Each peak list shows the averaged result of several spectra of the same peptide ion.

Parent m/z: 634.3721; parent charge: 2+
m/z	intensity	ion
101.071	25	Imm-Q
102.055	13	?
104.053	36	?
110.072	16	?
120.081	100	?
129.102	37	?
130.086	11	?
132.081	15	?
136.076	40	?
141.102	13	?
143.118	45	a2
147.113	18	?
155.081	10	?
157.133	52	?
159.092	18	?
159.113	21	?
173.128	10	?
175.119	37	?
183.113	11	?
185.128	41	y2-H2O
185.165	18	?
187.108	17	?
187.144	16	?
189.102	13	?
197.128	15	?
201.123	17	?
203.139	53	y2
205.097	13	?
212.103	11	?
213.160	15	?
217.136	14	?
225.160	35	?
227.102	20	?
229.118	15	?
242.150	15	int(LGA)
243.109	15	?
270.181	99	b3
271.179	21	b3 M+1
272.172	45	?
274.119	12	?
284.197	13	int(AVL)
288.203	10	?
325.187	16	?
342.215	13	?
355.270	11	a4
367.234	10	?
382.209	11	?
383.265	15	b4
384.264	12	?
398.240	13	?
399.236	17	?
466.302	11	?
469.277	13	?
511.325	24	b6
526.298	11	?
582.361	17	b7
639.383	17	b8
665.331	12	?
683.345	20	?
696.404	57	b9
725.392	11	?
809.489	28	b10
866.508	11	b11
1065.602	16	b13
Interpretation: VAVLGAAGGIGQALA - 99%
Modifications: none
Formula: C56H98N16O17
Backbone bonds with an ion: 9 of 14
Species: Escherichia coli
Order not fixed by the main ion series: V1-V3, G5-A6, Q12-A13, L14-A15

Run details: In terms of species, the sample is from Escherichia coli. Fragmentation | HCD.